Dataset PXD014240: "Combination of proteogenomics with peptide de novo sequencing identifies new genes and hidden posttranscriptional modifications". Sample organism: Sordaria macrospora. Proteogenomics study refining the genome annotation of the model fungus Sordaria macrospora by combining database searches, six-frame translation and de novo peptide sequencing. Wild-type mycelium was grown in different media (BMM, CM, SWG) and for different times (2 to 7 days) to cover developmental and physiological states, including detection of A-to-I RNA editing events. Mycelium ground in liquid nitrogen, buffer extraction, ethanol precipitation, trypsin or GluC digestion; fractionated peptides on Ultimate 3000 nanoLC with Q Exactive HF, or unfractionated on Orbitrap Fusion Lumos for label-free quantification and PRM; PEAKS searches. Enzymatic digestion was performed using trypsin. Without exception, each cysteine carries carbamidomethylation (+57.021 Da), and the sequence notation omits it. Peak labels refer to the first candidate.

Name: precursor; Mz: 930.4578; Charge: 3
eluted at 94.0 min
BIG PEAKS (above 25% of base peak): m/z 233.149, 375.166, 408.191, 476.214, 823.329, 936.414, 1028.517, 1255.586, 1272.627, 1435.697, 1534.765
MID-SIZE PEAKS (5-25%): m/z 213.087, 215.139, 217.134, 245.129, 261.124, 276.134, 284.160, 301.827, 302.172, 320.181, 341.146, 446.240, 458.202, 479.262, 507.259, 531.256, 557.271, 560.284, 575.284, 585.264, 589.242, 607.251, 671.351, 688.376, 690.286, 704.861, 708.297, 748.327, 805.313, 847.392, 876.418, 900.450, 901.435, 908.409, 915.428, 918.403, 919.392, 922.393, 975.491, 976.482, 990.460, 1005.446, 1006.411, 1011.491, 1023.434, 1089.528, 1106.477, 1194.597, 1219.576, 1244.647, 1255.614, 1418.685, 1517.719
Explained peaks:
233.15  y2 +TL
320.18  y3 +S
1255.59  y11
1517.72  y13 +YV
446.24  b4
560.28  b5 +N
688.38  b6 +K
900.45  b8 +PD
1028.52  b9 +Q
1272.63  b11 +PF
1435.70  b12 +Y
1534.77  b13 +V
215.14  y2-H2O
302.17  y3-H2O
671.35  b6-NH3
1011.49  b9-NH3
1255.61  b11-NH3
1418.69  b12-NH3
1244.65  a11
213.09  PD internal
217.13  PF-CO internal
245.13  PF internal
261.12  PY internal
276.13  FQ internal
341.15  PDQ internal
375.17  PYN internal
408.19  PFY internal
476.21  PYNT internal
507.26  PFYV internal
585.26  PDQPF internal
607.25  PYNTM internal
708.30  PYNTMT internal
748.33  PDQPFY internal
First choice: LGFQNKPDQPFYVPYNTMTDLSTL
Confidence: good, 90%
Molecular formula: C128H189N29O39S
Calculated mass: 2788.3418 Da
Share of listed intensity explained: 64%
Observed mass: 2788.352 Da
Specificity: one end was not made by the enzyme
Order taken from the database: L1-Q4, P7-D8, P10-F11, P14-L21, T23-L24